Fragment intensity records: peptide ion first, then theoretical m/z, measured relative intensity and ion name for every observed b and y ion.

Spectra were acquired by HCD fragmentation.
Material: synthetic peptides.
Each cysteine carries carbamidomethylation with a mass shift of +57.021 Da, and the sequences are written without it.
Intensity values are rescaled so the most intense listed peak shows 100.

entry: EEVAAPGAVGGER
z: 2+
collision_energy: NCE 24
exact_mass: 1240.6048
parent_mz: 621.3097
peaks:
  - [175.119, 1, "y1"]
  - [259.092, 14, "b2"]
  - [358.161, 8, "b3"]
  - [371.696, 14, "y8++"]
  - [407.214, 5, "y9++"]
  - [418.204, 5, "y4"]
  - [429.198, 9, "b4"]
  - [492.267, 2, "y11++"]
  - [500.235, 12, "b5"]
  - [517.273, 3, "y5"]
  - [588.310, 1, "y6"]
  - [597.288, 1, "b6"]
  - [645.331, 4, "y7"]
  - [725.346, 1, "b8"]
  - [742.384, 100, "y8"]
  - [813.421, 17, "y9"]
  - [824.415, 1, "b9"]
  - [884.458, 19, "y10"]
  - [983.527, 6, "y11"]

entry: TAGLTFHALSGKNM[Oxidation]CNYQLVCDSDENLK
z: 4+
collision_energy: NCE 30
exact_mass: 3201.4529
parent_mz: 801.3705
peaks:
  - [147.113, 9, "y1"]
  - [173.092, 35, "b2"]
  - [230.114, 10, "b3"]
  - [260.197, 5, "y2"]
  - [343.198, 7, "b4"]
  - [374.240, 10, "y3"]
  - [444.245, 3, "b5"]
  - [490.703, 22, "y8++"]
  - [503.282, 11, "y4"]
  - [540.237, 9, "y9++"]
  - [618.309, 9, "y5"]
  - [628.291, 15, "b17+++"]
  - [670.977, 6, "b18+++"]
  - [705.341, 26, "y6"]
  - [708.672, 7, "b19+++"]
  - [728.373, 4, "b7"]
  - [799.410, 9, "b8"]
  - [803.379, 4, "b15++"]
  - [820.368, 43, "y7"]
  - [860.401, 11, "b16++"]
  - [912.494, 15, "b9"]
  - [920.412, 19, "y23+++"]
  - [941.932, 18, "b17++"]
  - [980.399, 100, "y8"]
  - [999.526, 7, "b10"]
  - [1005.962, 23, "b18++"]
  - [1062.504, 18, "b19++"]
  - [1079.467, 32, "y9"]
  - [1102.474, 8, "y18++"]
  - [1192.551, 13, "y10"]

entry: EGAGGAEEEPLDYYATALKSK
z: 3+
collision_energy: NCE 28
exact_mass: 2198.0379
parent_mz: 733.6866
peaks:
  - [147.113, 31, "y1"]
  - [187.071, 34, "b2"]
  - [234.145, 30, "y2"]
  - [258.108, 33, "b3"]
  - [315.130, 11, "b4"]
  - [362.240, 19, "y3"]
  - [475.324, 18, "y4"]
  - [546.361, 14, "y5"]
  - [580.303, 9, "y10++"]
  - [647.409, 38, "y6"]
  - [685.372, 100, "y12++"]
  - [718.446, 48, "y7"]
  - [749.893, 33, "y13++"]
  - [814.414, 53, "y14++"]
  - [830.316, 14, "b9"]
  - [878.936, 68, "y15++"]
  - [881.509, 27, "y8"]
  - [914.454, 17, "y16++"]
  - [942.965, 32, "y17++"]
  - [971.476, 26, "y18++"]
  - [1044.572, 27, "y9"]
  - [1155.480, 13, "b12"]
  - [1159.599, 25, "y10"]
  - [1369.736, 32, "y12"]

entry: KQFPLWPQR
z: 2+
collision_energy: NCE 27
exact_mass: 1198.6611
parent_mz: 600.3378
peaks:
  - [175.119, 6, "y1"]
  - [257.161, 12, "b2"]
  - [303.178, 1, "y2"]
  - [398.727, 7, "y6++"]
  - [400.230, 26, "y3"]
  - [404.229, 29, "b3"]
  - [472.261, 9, "y7++"]
  - [501.282, 1, "b4"]
  - [536.290, 5, "y8++"]
  - [586.310, 11, "y4"]
  - [614.366, 3, "b5"]
  - [699.394, 6, "y5"]
  - [796.446, 100, "y6"]
  - [800.445, 10, "b6"]
  - [943.515, 75, "y7"]
  - [1025.557, 2, "b8"]
  - [1071.573, 30, "y8"]

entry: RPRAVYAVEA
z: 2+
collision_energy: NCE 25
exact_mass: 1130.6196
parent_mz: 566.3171
peaks:
  - [219.098, 6, "y2"]
  - [254.161, 17, "b2"]
  - [318.166, 5, "y3"]
  - [407.738, 8, "b7++"]
  - [457.272, 30, "b8++"]
  - [521.793, 100, "b9++"]
  - [878.473, 21, "y8"]
  - [913.537, 7, "b8"]
  - [975.526, 11, "y9"]

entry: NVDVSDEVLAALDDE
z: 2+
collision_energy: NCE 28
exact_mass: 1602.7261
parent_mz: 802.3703
peaks:
  - [148.060, 94, "y1"]
  - [214.119, 43, "b2"]
  - [263.087, 100, "y2"]
  - [329.146, 23, "b3"]
  - [378.114, 79, "y3"]
  - [428.214, 22, "b4"]
  - [491.198, 62, "y4"]
  - [562.235, 55, "y5"]
  - [633.273, 49, "y6"]
  - [746.357, 35, "y7"]
  - [759.316, 26, "b7"]
  - [858.384, 52, "b8"]
  - [971.468, 32, "b9"]
  - [1042.505, 45, "b10"]
  - [1113.542, 35, "b11"]
  - [1226.626, 12, "b12"]

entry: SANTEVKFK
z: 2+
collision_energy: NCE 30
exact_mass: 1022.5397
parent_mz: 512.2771
peaks:
  - [147.113, 28, "y1"]
  - [159.076, 80, "b2"]
  - [273.119, 18, "b3"]
  - [294.181, 39, "y2"]
  - [374.167, 11, "b4"]
  - [376.221, 8, "y6++"]
  - [422.276, 26, "y3"]
  - [433.243, 77, "y7++"]
  - [468.761, 40, "y8++"]
  - [521.345, 42, "y4"]
  - [602.278, 6, "b6"]
  - [650.387, 40, "y5"]
  - [751.435, 76, "y6"]
  - [865.478, 100, "y7"]
  - [877.441, 12, "b8"]

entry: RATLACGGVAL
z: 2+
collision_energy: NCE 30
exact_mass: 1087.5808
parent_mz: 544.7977
peaks:
  - [132.102, 25, "y1"]
  - [203.139, 48, "y2"]
  - [257.161, 2, "b5++"]
  - [302.207, 1, "y3"]
  - [329.193, 1, "b3"]
  - [337.176, 4, "b6++"]
  - [359.229, 1, "y4"]
  - [365.687, 12, "b7++"]
  - [394.198, 28, "b8++"]
  - [416.250, 1, "y5"]
  - [442.277, 5, "b4"]
  - [443.732, 8, "b9++"]
  - [479.250, 2, "b10++"]
  - [513.314, 13, "b5"]
  - [576.281, 1, "y6"]
  - [673.345, 12, "b6"]
  - [730.366, 7, "b7"]
  - [760.402, 1, "y8"]
  - [787.388, 100, "b8"]
  - [886.456, 80, "b9"]
  - [957.493, 24, "b10"]

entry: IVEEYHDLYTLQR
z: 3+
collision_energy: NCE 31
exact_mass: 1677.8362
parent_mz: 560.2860
peaks:
  - [175.119, 10, "y1"]
  - [213.160, 21, "b2"]
  - [303.178, 7, "y2"]
  - [342.202, 2, "b3"]
  - [416.262, 9, "y3"]
  - [517.309, 26, "y4"]
  - [523.275, 51, "y8++"]
  - [604.807, 29, "y9++"]
  - [669.328, 18, "y10++"]
  - [680.373, 31, "y5"]
  - [733.849, 100, "y11++"]
  - [783.383, 72, "y12++"]
  - [793.457, 34, "y6"]
  - [886.394, 6, "b7"]
  - [908.484, 61, "y7"]
  - [999.478, 2, "b8"]
  - [1045.542, 23, "y8"]
  - [1208.606, 5, "y9"]
  - [1337.648, 1, "y10"]

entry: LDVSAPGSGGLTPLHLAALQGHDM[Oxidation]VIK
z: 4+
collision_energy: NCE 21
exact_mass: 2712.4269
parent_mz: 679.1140
peaks:
  - [147.113, 1, "y1"]
  - [229.118, 8, "b2"]
  - [328.187, 5, "b3"]
  - [415.219, 3, "b4"]
  - [486.256, 10, "b5"]
  - [528.779, 1, "y9++"]
  - [553.640, 1, "y15+++"]
  - [587.322, 1, "y16+++"]
  - [621.328, 1, "y5"]
  - [656.358, 1, "y12++"]
  - [663.031, 1, "y19+++"]
  - [692.042, 1, "y20+++"]
  - [711.049, 1, "y21+++"]
  - [743.400, 100, "y22+++"]
  - [758.387, 1, "y6"]
  - [767.079, 13, "y23+++"]
  - [796.090, 11, "y24+++"]
  - [815.408, 1, "y7"]
  - [818.753, 1, "b25+++"]
  - [829.113, 9, "y25+++"]
  - [829.449, 10, "b18++"]
  - [829.956, 2, "y15++"]
  - [856.448, 1, "b26+++"]
  - [867.455, 1, "y26+++"]
  - [880.480, 2, "y16++"]
  - [937.022, 1, "y17++"]
  - [994.043, 1, "y19++"]
  - [1037.559, 1, "y20++"]
  - [1066.070, 1, "y21++"]
  - [1114.596, 1, "y22++"]

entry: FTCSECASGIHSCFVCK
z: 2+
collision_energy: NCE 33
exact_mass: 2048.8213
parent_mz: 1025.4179
peaks:
  - [147.113, 9, "y1"]
  - [249.123, 9, "b2"]
  - [307.143, 100, "y2"]
  - [406.212, 17, "y3"]
  - [409.154, 21, "b3"]
  - [553.280, 10, "y4"]
  - [625.229, 11, "b5"]
  - [713.307, 31, "y12++"]
  - [713.311, 31, "y5"]
  - [800.343, 57, "y6"]
  - [821.345, 8, "y14++"]
  - [901.360, 33, "y15++"]
  - [937.402, 69, "y7"]
  - [952.365, 7, "b16++"]
  - [1050.486, 8, "y8"]
  - [1107.507, 38, "y9"]
  - [1194.539, 46, "y10"]
  - [1265.577, 34, "y11"]
  - [1425.607, 33, "y12"]
  - [1554.650, 6, "y13"]

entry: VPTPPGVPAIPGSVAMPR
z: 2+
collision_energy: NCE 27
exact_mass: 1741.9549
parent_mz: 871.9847
peaks:
  - [197.128, 2, "b2"]
  - [272.172, 1, "y2"]
  - [298.176, 2, "b3"]
  - [395.229, 1, "b4"]
  - [403.212, 1, "y3"]
  - [474.249, 1, "y4"]
  - [548.303, 1, "y11++"]
  - [549.303, 2, "b6"]
  - [573.318, 1, "y5"]
  - [648.372, 11, "b7"]
  - [660.350, 1, "y6"]
  - [674.874, 2, "y14++"]
  - [723.400, 100, "y15++"]
  - [745.424, 1, "b8"]
  - [773.924, 5, "y16++"]
  - [814.424, 8, "y8"]
  - [816.461, 1, "b9"]
  - [822.451, 4, "y17++"]
  - [927.508, 1, "y9"]
  - [929.545, 2, "b10"]
  - [998.545, 1, "y10"]
  - [1095.598, 34, "y11"]
  - [1194.666, 1, "y12"]
  - [1251.688, 1, "y13"]
  - [1348.741, 8, "y14"]
  - [1445.793, 4, "y15"]
  - [1471.798, 1, "b16"]
  - [1546.841, 4, "y16"]

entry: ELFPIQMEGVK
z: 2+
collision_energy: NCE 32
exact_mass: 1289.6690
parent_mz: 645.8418
peaks:
  - [147.113, 7, "y1"]
  - [243.134, 61, "b2"]
  - [246.181, 1, "y2"]
  - [303.203, 7, "y3"]
  - [346.176, 1, "y6++"]
  - [390.202, 3, "b3"]
  - [402.718, 1, "y7++"]
  - [432.245, 7, "y4"]
  - [451.244, 70, "y8++"]
  - [524.778, 27, "y9++"]
  - [563.286, 14, "y5"]
  - [691.344, 29, "y6"]
  - [728.398, 1, "b6"]
  - [804.428, 17, "y7"]
  - [901.481, 100, "y8"]
  - [1048.550, 17, "y9"]

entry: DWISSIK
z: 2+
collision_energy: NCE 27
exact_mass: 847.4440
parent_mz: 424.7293
peaks:
  - [147.113, 9, "y1"]
  - [260.197, 4, "y2"]
  - [302.114, 40, "b2"]
  - [347.229, 6, "y3"]
  - [367.216, 2, "y6++"]
  - [415.198, 2, "b3"]
  - [434.261, 44, "y4"]
  - [547.345, 100, "y5"]
  - [733.424, 2, "y6"]